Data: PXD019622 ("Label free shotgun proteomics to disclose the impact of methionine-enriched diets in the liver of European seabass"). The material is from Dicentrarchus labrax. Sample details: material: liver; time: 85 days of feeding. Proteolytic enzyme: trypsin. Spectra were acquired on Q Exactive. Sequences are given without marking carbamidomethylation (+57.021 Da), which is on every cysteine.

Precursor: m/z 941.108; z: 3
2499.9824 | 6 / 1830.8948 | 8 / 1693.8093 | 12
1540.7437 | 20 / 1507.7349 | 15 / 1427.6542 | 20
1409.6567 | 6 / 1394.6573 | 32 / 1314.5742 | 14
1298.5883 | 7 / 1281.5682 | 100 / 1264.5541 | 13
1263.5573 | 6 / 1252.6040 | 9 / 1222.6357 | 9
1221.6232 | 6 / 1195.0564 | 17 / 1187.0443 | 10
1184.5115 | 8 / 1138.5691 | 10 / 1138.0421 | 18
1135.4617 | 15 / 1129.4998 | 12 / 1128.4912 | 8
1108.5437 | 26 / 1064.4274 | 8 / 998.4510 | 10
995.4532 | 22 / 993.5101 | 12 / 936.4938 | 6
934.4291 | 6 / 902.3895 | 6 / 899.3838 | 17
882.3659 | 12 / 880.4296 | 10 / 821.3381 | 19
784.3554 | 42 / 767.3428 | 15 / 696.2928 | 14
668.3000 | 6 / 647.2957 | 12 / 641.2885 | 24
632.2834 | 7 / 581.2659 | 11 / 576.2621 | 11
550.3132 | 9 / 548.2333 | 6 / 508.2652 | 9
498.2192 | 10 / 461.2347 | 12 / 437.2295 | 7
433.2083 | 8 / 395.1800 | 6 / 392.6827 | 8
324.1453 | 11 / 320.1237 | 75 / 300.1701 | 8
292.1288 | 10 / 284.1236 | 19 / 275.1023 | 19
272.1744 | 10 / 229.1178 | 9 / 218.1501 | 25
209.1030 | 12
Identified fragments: 218.15 (y2); 461.23 (y4); 576.26 (y5); 647.30 (y6); 784.36 (y7); 392.68 (y7++); 899.38 (y8); 998.45 (y9); 1184.51 (y11); 1281.57 (y12); 641.29 (y12++); 1394.66 (y13); 1507.73 (y14); 1693.81 (y15); 1195.06 (y22++); 320.12 (b3); 433.21 (b4); 548.23 (b5); 821.34 (b8); 1128.49 (b11); 1314.57 (b12); 1427.65 (b13); 1540.74 (b14); 882.37 (y8-NH3); 1263.56 (y12-H2O); 1264.55 (y12-NH3); 632.28 (y12-H2O++); 902.39 (b9-H2O); 1409.66 (b13-H2O); 292.13 (a3); 209.10 (int. AH); 229.12 (int. LD); 272.17 (int. WI-CO); 284.12 (int. PGE); 300.17 (int. WI); 324.15 (int. HW); 395.18 (int. AHW); 437.23 (int. HWI); 498.22 (int. PGEVD); 508.27 (int. AHWI); 550.31 (int. HWIL)
Top candidate: DGFLDGSEVAHWILPGEVDHADNEAK [confident]
Modified residues: none
Elemental formula: C124H181N33O43
Theoretical neutral mass: 2820.2991 Da
Share of listed intensity explained: 72%
Bond coverage: 16 of 25
Taxon: Dicentrarchus labrax